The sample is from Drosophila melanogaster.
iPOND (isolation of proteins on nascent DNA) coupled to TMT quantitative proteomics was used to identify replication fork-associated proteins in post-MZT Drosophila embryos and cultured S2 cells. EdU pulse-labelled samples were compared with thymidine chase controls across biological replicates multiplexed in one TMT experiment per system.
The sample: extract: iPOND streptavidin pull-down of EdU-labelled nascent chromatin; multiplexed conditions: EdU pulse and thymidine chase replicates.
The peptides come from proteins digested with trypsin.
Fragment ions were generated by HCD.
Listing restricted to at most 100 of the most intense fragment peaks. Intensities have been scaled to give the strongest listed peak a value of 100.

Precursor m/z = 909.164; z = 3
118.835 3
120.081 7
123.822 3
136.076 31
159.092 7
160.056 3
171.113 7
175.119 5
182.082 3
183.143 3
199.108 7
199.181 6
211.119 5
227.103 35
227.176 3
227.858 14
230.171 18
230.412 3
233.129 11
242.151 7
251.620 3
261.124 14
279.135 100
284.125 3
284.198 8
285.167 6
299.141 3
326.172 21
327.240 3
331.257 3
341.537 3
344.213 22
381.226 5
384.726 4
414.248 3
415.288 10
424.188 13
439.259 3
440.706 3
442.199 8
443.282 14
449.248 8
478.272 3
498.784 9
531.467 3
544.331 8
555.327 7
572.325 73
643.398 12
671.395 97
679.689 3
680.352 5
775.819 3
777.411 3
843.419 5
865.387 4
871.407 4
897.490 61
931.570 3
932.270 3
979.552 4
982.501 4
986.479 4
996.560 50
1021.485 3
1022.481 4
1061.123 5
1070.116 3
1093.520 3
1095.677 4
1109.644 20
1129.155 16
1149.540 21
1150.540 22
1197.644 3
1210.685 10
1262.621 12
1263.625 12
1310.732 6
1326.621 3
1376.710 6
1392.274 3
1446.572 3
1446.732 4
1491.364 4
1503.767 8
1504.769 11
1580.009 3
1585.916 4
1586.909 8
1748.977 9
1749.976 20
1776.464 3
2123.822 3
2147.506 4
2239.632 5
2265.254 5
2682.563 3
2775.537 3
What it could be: {"[+229.1629]-NVEVPEVIIGAILGARPYYYPY": "confident"}
Modifications: a TMT 6/10/11-plex tag on the N-terminus
Calculated mass: 2724.4730 Da
From protein: Isoform B of RNA-binding protein Pasilla (ps, A0A0B4KGY6-9)
Order not shown by the fragments: P5-E6, G10-I12, G14-A15, P17-Y18
Labelled peaks: 182.082 y1; 279.135 y2; 442.199 y3; 865.387 y6; 1021.485 y7; 1149.540 y9; 1262.621 y10; 1503.767 y13; 344.213 b1; 443.282 b2; 572.325 b3; 671.395 b4; 897.490 b6; 996.560 b7; 1109.644 b8; 1061.123 b18++; 261.124 y2-H2O; 424.188 y3-H2O; 415.288 a2; 544.331 a3; 643.398 a4; 171.113 int. IG; 199.108 int. PE-CO; 199.181 int. II-CO; 227.103 int. PE; 227.176 int. II; 242.151 int. IGA; 284.198 int. IIG; 285.167 int. GAR; 326.172 int. EVP; 439.259 int. PEVI; 136.076 Imm-Y; 230.171 tag ion; 1022.481 y7 isotope; 1150.540 y9 isotope; 1263.625 y10 isotope; 1504.769 y13 isotope